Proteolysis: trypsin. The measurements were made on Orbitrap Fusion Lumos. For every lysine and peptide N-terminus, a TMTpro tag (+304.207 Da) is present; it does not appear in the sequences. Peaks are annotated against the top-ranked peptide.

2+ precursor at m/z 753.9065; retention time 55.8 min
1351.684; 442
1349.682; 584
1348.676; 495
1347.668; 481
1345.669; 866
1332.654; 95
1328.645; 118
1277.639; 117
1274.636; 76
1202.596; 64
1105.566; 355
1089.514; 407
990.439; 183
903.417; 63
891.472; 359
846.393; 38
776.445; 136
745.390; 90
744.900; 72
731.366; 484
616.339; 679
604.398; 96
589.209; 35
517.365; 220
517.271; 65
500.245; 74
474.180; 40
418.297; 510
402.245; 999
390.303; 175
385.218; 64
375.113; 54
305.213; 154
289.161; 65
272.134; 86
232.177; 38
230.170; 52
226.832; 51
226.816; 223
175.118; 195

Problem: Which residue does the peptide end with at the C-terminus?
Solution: Arginine, written R.

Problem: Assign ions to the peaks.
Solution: {"175.12": "y1+ +R", "289.16": "y2+ +N", "402.25": "y3+ +L", "517.27": "y4+ +D", "616.34": "y5+ +V", "731.37": "y6+ +D", "846.39": "y7+ +D", "903.42": "y8+ +G", "990.44": "y9+ +S", "1089.51": "y10+ +V", "418.30": "b1+ +I", "517.37": "b2+ +V", "604.40": "b3+ +S", "776.45": "b5+ +GD", "891.47": "b6+ +D", "1105.57": "b8+ +VD", "272.13": "y2-NH3+", "385.22": "y3-NH3+", "500.25": "y4-NH3+", "390.30": "a1+", "744.90": "parent-H2O++", "745.39": "parent-NH3++", "375.11": "internal SGDD", "305.21": "intact tag"}

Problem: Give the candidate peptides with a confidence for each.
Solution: IVSGDDVDLNR 99%

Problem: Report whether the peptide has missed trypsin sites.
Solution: No missed cleavages.